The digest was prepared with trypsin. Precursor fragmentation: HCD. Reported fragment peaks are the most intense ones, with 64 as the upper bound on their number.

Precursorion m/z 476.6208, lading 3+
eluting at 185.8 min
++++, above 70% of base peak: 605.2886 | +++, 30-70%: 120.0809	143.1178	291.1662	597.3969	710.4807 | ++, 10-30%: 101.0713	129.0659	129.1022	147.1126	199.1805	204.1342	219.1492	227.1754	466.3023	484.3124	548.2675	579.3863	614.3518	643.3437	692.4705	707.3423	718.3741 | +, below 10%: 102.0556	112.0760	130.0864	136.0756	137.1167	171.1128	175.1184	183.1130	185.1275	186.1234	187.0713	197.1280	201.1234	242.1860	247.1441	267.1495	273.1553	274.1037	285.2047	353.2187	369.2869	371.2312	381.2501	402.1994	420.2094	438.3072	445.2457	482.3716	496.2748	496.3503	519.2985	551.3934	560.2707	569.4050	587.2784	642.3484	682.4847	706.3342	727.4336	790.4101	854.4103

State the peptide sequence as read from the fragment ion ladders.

The neutral mass calculated from the precursor m/z 476.6208 and charge 3+ is 1426.841 Da.

From the C-terminus, the y series, with water plus one proton (19.018) as its origin:
y1 147.1126: +128.0948 = K
y2 204.1342: +57.0216 = G
y3 291.1662: +87.0320 = S
y4 420.2094: +129.0432 = E
y? 548.2675: +128.0581 = possibly Q, or A + G (order not shown)
y? 605.2886: +57.0211 = G
y? 718.3741: +113.0855 = L/I
From the last y ion to the intact peptide (MH+): 709.47 = a gap, not read here

b ions, from the N-terminus, starting at a proton (1.007):
b? 371.2312: +370.2239 = a gap, not read here
b? 484.3124: +113.0812 = L/I
b? 597.3969: +113.0845 = L/I
b? 710.4807: +113.0838 = L/I

That gives (370.2239 Da)LLLLG(128.0581 Da)ESGK; these steps do not settle the rest. Read L as L or I.

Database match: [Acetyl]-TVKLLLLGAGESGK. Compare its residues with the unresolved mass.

[Acetyl]-TVK accounts for the 370.2239 gap (calc. 370.222).
AG accounts for the 128.0581 gap (calc. 128.059).
Whole peptide: calculated 1426.840 Da, measured 1426.841.

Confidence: almost certain
Interpreted peaks: 101.0713 (internal GA-CO); 102.0556 (immonium E); 129.0659 (internal GA); 129.1022 (y1-H2O); 130.0864 (y1-NH3); 143.1178 (internal LG-CO); 147.1126 (y1); 171.1128 (internal LG); 186.1234 (y2-H2O); 187.0713 (internal GE); 199.1805 (internal LL-CO); 204.1342 (y2); 227.1754 (internal LL); 242.1860 (internal KL); 273.1553 (y3-H2O); 274.1037 (internal GES); 291.1662 (y3); 353.2187 (b3-H2O); 371.2312 (b3); 402.1994 (y4-H2O); 420.2094 (y4); 466.3023 (b4-H2O); 484.3124 (b4); 548.2675 (y6); 569.4050 (a5); 579.3863 (b5-H2O); 587.2784 (y7-H2O); 597.3969 (b5); 605.2886 (y7); 682.4847 (a6); 692.4705 (b6-H2O); 710.4807 (b6); 718.3741 (y8)